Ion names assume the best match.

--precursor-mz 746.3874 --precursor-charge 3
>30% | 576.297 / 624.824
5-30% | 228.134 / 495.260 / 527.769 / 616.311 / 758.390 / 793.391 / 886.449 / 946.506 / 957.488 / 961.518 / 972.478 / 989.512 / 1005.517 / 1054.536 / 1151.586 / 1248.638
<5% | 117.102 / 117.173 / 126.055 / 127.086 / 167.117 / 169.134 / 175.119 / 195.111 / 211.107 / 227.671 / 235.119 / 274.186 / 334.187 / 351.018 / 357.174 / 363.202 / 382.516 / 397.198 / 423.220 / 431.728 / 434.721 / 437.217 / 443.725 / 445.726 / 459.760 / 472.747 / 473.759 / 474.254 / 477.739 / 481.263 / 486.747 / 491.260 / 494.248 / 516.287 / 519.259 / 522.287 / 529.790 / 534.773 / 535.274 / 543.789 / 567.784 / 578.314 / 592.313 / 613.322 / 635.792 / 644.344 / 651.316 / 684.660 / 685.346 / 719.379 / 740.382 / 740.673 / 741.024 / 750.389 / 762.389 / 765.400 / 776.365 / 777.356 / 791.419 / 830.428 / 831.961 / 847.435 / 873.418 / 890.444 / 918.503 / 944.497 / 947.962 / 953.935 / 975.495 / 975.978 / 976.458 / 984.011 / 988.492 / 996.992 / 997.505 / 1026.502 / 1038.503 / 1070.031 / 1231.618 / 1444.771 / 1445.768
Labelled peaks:
175.119: y1+ +R
274.186: y2+ +V
516.287: y4+ +NQ
644.344: y5+ +Q
758.390: y6+ +N
886.449: y7+ +Q
443.725: y7++
957.488: y8+ +A
1054.536: y9+ +P
527.769: y9++
1151.586: y10+ +P
576.297: y10++
1248.638: y11+ +P
624.824: y11++
1444.771: y13+ +PV
791.419: y14++ +H
1005.517: y17++ +EK(+43.01)Q
228.134: b2+ +VQ
357.174: b3+ +E
793.391: b6+ +K(+43.01)QH
397.198: b6++
890.444: b7+ +P
445.726: b7++
989.512: b8+ +V
495.260: b8++
543.789: b9++ +P
592.313: b10++ +P
740.382: b13++ +PAQ
519.259: y9-NH3++
567.784: y10-NH3++
1231.618: y11-NH3+
616.311: y11-NH3++
996.992: y17-NH3++
211.107: b2-NH3+
776.365: b6-NH3+
873.418: b7-NH3+
437.217: b7-NH3++
972.478: b8-NH3+
486.747: b8-NH3++
535.274: b9-NH3++
765.400: a6+
961.518: a8+
167.117: internal PP-CO
195.111: internal PP
235.119: internal HP
334.187: internal HPV
363.202: internal PPPA
491.260: internal PPPAQ
1445.768: y13+ isotope
Match: VQEK(+43.01)QHPVPPPAQNQNQVR - strong, 85%
Formula: C95H153N33O30; Theoretical neutral mass: 2236.1461 Da; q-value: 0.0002; Protein match: Zyxin (ZYX, Q15942)

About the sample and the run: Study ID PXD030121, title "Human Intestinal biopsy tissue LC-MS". The sample originates from Homo sapiens. Experimental condition: material: colon biopsy tissue; clinical group: severe ulcerative colitis; treatment: none (no infliximab history). Proteins were subjected to digestion with trypsin. Mass spectrometer Orbitrap Exploris 480, fragmentation HCD.